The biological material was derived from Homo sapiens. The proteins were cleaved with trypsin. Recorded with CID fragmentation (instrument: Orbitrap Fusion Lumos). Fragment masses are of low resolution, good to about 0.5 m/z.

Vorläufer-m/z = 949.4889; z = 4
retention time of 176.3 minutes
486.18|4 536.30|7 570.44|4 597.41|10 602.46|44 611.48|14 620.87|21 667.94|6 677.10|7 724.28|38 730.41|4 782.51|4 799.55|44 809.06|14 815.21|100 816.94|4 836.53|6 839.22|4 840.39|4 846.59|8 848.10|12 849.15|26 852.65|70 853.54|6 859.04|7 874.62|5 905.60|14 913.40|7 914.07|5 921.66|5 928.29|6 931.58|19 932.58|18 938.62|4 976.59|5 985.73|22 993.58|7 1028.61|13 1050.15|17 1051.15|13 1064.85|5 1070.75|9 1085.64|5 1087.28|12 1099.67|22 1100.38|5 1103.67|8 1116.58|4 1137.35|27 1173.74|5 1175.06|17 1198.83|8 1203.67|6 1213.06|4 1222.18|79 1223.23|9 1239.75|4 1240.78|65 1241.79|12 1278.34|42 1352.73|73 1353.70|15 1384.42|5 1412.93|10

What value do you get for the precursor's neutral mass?
3793.926 Da, where the mass equals 4 times (m/z − 1.00728).

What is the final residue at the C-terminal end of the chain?
K, lysine.

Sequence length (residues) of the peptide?
A total of 31 residues.

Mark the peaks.
y(18)+++ at 815.21 | y(18)++ at 1222.18 | b(13)+ at 1352.73 | b(22)+++ at 852.65 | y(9)+ at 1240.78 | y(10)++ at 799.55 | b(22)++ at 1278.34 | y(11)++ at 849.15 | b(21)++ at 1099.67 | b(10)+ or y(13)++ at 985.73 | y(9)++ at 620.87 | y(28)+++ at 1175.06 | b(20)++ at 1050.15 | b(13)+ 13C at 1353.70 | b(12)++ at 611.48 | y(12)++ at 905.60 | y(7)+ at 1028.61 | b(17)++ at 848.10 | y(9)+ 13C at 1241.79 | b(25)++ at 1412.93 | y(25)+++ at 1070.75 | y(26)+++ at 1103.67 | b(13)++ at 677.10 | y(2)+ at 536.30 | b(18)++ at 913.40 | b(19)++ at 993.58 | b(12)-H2O+ at 1203.67 | y(5)+ at 874.62 | b(24)++ at 1384.42 | y(17)++ at 1173.74 | y(15)++ at 1116.58 | b(16)++ at 782.51

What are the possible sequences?
NSALTVQDVGHVMPGGMMC[Carbamidomethyl]IVK[TMT6plex]PDGPPQLC[Carbamidomethyl]K[TMT6plex]
Certainty: high
Lower-ranked matches: n/a

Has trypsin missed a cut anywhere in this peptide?
There are none.

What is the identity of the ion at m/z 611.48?
m/z 611.48 = b(12)++; the first 12 residues (NSALTVQDVGHV), charge 2+.

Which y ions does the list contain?
y2, y5, y7, y9, y10, y11, y12, y15, y17, y18, y25, y26 and y28.

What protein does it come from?
Disco-interacting protein 2 homolog B (DIP2B, Q9P265), residues 715 to 745.